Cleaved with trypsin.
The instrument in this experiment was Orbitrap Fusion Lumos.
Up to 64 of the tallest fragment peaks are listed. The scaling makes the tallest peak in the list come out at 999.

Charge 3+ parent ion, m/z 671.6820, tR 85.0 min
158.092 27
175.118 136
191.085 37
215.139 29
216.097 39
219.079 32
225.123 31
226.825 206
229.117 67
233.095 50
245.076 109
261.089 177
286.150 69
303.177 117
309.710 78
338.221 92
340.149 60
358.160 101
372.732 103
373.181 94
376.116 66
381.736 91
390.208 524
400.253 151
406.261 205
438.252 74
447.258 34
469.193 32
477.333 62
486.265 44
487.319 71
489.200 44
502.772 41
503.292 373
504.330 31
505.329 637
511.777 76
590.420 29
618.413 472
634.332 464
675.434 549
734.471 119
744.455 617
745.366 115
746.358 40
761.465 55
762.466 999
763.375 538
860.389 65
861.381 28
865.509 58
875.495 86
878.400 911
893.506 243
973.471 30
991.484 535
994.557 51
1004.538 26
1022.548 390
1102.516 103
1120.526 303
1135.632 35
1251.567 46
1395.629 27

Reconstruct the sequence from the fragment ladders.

Precursor (3+) at m/z 671.6820: neutral mass 2012.024 Da.

y ions: C-terminus first, starting mass water plus a proton (19.018):
y1 175.118: +156.100 = R
y2 303.177: +128.059 = Q
y3 390.208: +87.031 = S
y4 503.292: +113.084 = L/I
y5 634.332: +131.040 = M
y6 763.375: +129.043 = E
y7 878.400: +115.025 = D
y8 991.484: +113.084 = L/I
y9 1120.526: +129.042 = E
y10 1251.567: +131.041 = M
y12 1395.629: +144.062 = tentatively G + S, order unknown
Last y ion to MH+: 617.40 = unidentified residues

The b-ion series, read from the N-terminus, with a start of 1.007 (one proton):
b1 406.261: +405.254 = T with the terminal +304.21
b2 505.329: +99.068 = V
b3 618.413: +113.084 = L/I
b4 675.434: +57.021 = G
b5 762.466: +87.032 = S
b6 893.506: +131.040 = M
b7 1022.548: +129.042 = E
b8 1135.632: +113.084 = L/I

This spectrum was matched to [+304.2071]-TVLGSMELDEMLSQR, which has a computed mass of 2012.024 Da. Telling L from I takes more than these masses.

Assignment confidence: confident
Annotated peaks:
y1-NH3	158.092
y1	175.118
internal SM-CO	191.085
internal SQ	216.097
internal SM	219.079
internal LD	229.117
internal ME-CO	233.095
internal DE	245.076
internal ME	261.089
y2-NH3	286.150
y2	303.177
internal ELD-H2O	340.149
internal ELD	358.160
y3-NH3	373.181
internal DEM	376.116
y3	390.208
b1	406.261
a2	477.333
y4-NH3	486.265
b2-H2O	487.319
internal MELD	489.200
y4	503.292
b2	505.329
a3	590.420
b3	618.413
y5	634.332
b4	675.434
a5	734.471
b5-H2O	744.455
y6-H2O	745.366
b5	762.466
y6	763.375
y7-H2O	860.389
y7-NH3	861.381
a6	865.509
b6-H2O	875.495
y7	878.400
b6	893.506
y8-H2O	973.471
y8	991.484
a7	994.557
b7-H2O	1004.538
b7	1022.548
y9-H2O	1102.516
y9	1120.526
b8	1135.632
y10	1251.567
y12	1395.629